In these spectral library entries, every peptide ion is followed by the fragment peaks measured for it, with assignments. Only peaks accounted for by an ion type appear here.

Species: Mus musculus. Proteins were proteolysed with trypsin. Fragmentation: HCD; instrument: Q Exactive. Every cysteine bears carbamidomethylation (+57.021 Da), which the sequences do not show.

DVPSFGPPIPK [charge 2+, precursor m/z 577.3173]
[84.081,278] [immonium K-NH3] [86.097,999] [immonium L/I] [120.081,655] [immonium F]
[129.102,517] [y_1-H2O] [130.087,181] [y_1-NH3] [147.113,204] [y_1]
[157.097,131] [int. PS-CO] [167.081,88] [int. PS-H2O] [185.092,226] [int. PS]
[187.108,514] [a_2] [215.102,105] [b_2] [244.165,441] [y_2]
[470.271,324] [y_9²⁺] [551.357,132] [y_5] [608.373,176] [y_6]
[755.438,97] [y_7] [842.473,187] [y_8] [939.527,210] [y_9]
Probability correct: 99%

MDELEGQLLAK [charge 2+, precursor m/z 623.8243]
[86.097,999] [immonium L/I] [101.071,224] [immonium Q] [102.055,198] [immonium E]
[104.053,316] [immonium M] [129.102,204] [y_1-H2O] [130.087,84] [y_1-NH3]
[147.113,147] [y_1] [201.124,300] [y_2-NH3] [218.150,89] [y_2]
[219.080,118] [a_2] [247.075,292] [b_2] [331.234,61] [y_3]
[358.163,54] [int. DEL] [376.118,204] [b_3] [629.398,146] [y_6]
[758.444,214] [y_7] [871.531,77] [y_8] [1000.563,55] [y_9]
Probability correct: 99%